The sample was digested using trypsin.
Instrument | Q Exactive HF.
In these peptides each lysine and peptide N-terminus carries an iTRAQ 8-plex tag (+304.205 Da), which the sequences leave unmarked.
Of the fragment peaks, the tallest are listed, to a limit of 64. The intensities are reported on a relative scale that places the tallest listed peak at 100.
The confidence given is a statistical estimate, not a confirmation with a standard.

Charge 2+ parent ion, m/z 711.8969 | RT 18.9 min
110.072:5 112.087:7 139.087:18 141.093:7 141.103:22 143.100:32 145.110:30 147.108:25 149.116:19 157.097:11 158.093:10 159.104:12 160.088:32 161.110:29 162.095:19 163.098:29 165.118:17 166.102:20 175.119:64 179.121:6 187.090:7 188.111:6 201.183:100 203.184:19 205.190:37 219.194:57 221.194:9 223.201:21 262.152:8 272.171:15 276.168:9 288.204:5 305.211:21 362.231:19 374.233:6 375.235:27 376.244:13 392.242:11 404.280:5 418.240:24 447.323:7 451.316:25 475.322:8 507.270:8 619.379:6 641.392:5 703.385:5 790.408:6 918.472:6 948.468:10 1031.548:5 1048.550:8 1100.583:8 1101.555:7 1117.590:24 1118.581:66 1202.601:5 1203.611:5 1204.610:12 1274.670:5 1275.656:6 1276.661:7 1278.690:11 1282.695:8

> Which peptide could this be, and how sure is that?
GLSASNVDLSR 99%

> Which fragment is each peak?
175.119  y1
375.235  y3
305.211  tag ion
362.231  b1
158.093  y1-NH3
948.468  y9
1048.550  b8
262.152  y2
475.322  b2
112.087  imm(R-NH3)
447.323  a2
790.408  y7
703.385  y6
1031.548  b8-NH3

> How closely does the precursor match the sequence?
A theoretical m/z of 711.8963 puts the error at +0.8 ppm.

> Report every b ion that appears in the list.
b1, b2 and b8.